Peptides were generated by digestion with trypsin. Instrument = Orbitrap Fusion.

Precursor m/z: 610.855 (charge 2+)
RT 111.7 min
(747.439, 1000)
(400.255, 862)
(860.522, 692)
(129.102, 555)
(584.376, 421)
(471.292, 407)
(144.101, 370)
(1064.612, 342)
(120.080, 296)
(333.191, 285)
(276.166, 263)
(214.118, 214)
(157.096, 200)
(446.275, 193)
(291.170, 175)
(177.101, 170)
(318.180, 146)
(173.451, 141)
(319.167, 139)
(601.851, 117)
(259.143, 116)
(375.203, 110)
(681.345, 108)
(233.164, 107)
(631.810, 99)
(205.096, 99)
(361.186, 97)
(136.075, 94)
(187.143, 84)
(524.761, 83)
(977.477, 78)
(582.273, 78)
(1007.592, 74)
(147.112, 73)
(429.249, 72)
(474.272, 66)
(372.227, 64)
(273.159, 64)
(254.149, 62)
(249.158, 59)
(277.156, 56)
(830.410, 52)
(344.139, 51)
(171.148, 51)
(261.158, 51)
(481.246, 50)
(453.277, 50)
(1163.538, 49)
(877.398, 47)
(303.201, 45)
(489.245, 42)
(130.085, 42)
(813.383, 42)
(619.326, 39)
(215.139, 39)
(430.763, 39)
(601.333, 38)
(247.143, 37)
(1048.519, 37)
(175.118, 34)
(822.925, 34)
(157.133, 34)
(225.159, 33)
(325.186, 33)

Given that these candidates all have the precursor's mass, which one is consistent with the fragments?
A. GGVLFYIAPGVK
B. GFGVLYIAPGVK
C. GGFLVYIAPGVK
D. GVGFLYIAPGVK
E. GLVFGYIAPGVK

The answer is D. Match counts for b and y ions: 9 for A, 11 for B, 8 for C, 14 for D and 7 for E.

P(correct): 99%
Marked peaks: y1 147.112, y3 303.201, y4 400.255, y5 471.292, y6 584.376, y7 747.439, y8 860.522, y8^2 430.763, y9 1007.592, y10 1064.612, b2 157.096, b3 214.118, b4 361.186, b5 474.272, y1-NH3 130.085, b6-H2O 619.326, a2 129.102, a4 333.191, a5 446.275, parent-H2O^2 601.851, int GF-CO 177.101, int GF 205.096, int FL-CO 233.164, int LY-CO 249.158, int PGV 254.149, int FL 261.158, int LY 277.156, int GFL 318.180, int APGV 325.186, int GFLY 481.246, imm. F 120.080, imm. Y 136.075